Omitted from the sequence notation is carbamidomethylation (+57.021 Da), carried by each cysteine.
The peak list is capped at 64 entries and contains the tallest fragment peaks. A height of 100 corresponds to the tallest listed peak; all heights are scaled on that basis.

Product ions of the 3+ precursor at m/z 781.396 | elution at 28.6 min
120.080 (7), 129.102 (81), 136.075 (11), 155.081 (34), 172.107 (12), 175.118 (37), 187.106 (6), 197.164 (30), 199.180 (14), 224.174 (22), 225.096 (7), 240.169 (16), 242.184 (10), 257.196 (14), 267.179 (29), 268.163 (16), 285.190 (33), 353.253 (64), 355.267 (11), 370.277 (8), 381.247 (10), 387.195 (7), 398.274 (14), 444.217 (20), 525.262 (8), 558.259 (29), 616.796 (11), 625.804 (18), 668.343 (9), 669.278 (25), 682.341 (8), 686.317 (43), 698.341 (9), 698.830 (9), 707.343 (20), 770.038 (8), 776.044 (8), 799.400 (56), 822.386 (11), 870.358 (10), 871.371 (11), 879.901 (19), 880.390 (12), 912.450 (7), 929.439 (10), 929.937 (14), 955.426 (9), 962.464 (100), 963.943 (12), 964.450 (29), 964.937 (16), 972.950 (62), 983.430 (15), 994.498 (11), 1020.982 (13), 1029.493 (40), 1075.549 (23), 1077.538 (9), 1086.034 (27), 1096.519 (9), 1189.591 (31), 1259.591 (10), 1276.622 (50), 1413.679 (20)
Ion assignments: 136.075 is imm. Y, 155.081 is internal-GP, 172.107 is b1, 175.118 is y1, 187.106 is internal-SV, 225.096 is internal-HS, 257.196 is a2, 267.179 is b2-H2O, 268.163 is b2-NH3, 285.190 is b2, 370.277 is a3, 381.247 is b3-NH3, 387.195 is y3, 398.274 is b3, 444.217 is y4, 525.262 is b9-NH3 2+, 558.259 is y5, 625.804 is b11-NH3 2+, 682.341 is b12-NH3 2+, 686.317 is y6, 698.341 is y12-H2O 2+, 698.830 is y12-NH3 2+, 707.343 is y12 2+, 799.400 is y7, 822.386 is y14 2+, 879.901 is y15 2+, 929.439 is y16 2+, 929.937 is y16 2+ iso1, 962.464 is y8, 963.943 is y17-H2O 2+, 972.950 is y17 2+, 1020.982 is y18-NH3 2+, 1029.493 is y18 2+, 1075.549 is y9, 1086.034 is y19 2+, 1189.591 is y10, 1259.591 is y11-NH3, 1276.622 is y11, 1413.679 is y12
Potential peptides:
#1 (+43.01)-KLISVDTEHSNIYLQNGPDR, probability 90%
Mods: carbamylation on the N-terminus | Monoisotopic mass: 2341.1662 Da | Intensity explained: 67% | Precursor neutral mass: 2341.166 Da

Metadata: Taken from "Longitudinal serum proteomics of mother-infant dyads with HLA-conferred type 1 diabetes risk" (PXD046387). Source species: Homo sapiens. Recorded for this sample: material: serum; clinical group: HLA-conferred type 1 diabetes risk; time: time of delivery. Proteolysis: trypsin. For these measurements the instrument was Q Exactive HF and fragmentation was done by HCD.